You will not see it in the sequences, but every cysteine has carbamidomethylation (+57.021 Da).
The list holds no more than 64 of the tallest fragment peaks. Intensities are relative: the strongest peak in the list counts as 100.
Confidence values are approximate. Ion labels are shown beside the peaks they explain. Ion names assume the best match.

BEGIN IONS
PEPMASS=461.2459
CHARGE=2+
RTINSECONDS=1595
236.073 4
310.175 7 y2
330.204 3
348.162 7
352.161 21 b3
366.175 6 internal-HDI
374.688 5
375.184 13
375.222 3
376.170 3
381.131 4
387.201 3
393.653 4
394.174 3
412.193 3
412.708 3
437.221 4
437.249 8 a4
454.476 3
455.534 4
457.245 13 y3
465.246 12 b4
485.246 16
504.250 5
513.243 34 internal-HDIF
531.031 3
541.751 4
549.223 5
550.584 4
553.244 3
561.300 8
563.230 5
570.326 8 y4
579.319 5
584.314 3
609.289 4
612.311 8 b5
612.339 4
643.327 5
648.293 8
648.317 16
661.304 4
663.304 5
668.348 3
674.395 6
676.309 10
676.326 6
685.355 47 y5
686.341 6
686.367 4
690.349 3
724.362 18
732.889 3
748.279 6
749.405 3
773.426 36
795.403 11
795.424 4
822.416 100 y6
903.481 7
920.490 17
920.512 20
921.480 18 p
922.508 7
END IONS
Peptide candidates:
- VHDIFYK (near certain, 99%)
Backbone bonds with an ion: 5 of 6; Observed mass: 920.477 Da; Residues whose order the peaks leave open: Y6-K7

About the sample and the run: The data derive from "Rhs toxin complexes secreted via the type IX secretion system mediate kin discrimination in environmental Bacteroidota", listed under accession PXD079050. The material is from Chryseobacterium nematophagum. Experimental condition: material: culture supernatant (secreted proteins); time: overnight culture; extract: TCA precipitation. Digestion enzyme: trypsin. The peptides were measured on timsTOF HT.